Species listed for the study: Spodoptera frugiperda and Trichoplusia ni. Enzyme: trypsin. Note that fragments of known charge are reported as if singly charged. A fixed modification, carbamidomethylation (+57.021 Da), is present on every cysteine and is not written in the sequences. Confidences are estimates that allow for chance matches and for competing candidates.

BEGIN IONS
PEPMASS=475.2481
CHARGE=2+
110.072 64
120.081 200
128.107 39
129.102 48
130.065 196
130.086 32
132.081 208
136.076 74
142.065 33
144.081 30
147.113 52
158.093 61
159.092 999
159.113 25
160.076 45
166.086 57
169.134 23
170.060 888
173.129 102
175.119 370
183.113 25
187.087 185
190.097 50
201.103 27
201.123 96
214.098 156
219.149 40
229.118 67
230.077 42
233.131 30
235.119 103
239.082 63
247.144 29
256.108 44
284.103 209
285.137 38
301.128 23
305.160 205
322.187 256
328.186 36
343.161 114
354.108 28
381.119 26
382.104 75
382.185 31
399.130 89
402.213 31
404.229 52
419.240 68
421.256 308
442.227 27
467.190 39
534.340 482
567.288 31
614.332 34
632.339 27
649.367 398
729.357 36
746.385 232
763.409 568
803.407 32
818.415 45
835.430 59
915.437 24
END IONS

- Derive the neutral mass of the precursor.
  Taking the proton mass 1.00728 off the m/z and then multiplying by 2 gives 948.482 Da.

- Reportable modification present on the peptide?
  None to report.

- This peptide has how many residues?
  7 residues.

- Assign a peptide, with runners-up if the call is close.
  #1 WNDLVFR (0.99)

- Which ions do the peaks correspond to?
  * 175.119 = y(1)
* 322.187 = y(2)
* 421.256 = y(3)
* 534.340 = y(4)
* 649.367 = y(5)
* 763.409 = y(6)
* 301.128 = b(2)
* 158.093 = y(1)-17
* 305.160 = y(2)-17
* 404.229 = y(3)-17
* 632.339 = y(5)-17
* 746.385 = y(6)-17
* 284.103 = b(2)-17
* 399.130 = b(3)-17
* 201.123 = internal DL-28
* 219.149 = internal VF-28
* 229.118 = internal DL
* 230.077 = internal ND
* 247.144 = internal VF
* 328.186 = internal DLV
* 343.161 = internal NDL
* 442.227 = internal NDLV
* 120.081 = Imm-F
* 159.092 = Imm-W

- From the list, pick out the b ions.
  b2.